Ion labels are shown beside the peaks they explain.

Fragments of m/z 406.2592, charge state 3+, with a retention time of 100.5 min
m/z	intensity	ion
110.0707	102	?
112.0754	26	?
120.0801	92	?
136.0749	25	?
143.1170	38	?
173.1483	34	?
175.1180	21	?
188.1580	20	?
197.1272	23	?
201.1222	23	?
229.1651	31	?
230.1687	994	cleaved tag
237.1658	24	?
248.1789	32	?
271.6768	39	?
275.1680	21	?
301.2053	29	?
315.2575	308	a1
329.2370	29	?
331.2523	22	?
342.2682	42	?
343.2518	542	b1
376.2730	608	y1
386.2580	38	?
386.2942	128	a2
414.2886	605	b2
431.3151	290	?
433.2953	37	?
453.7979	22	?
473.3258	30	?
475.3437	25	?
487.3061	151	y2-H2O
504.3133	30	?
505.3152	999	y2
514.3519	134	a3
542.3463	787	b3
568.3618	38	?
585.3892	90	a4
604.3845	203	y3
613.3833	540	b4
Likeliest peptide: (tmt)-IAQAVEK(tmt)
Estimated confidence: 0.98
Elemental formula: C49[13C]8H99N11[15N]2O15
Calculated monoisotopic mass: 1215.7593 Da
Explained intensity: 84%
Precursor neutral mass: 1215.756 Da
Order not shown by the fragments: none

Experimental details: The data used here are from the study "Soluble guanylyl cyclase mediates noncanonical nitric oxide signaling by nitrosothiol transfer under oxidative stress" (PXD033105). The study covers Mus musculus and Rattus norvegicus. The sample was digested using trypsin. Mass spectrometer: Q Exactive HF.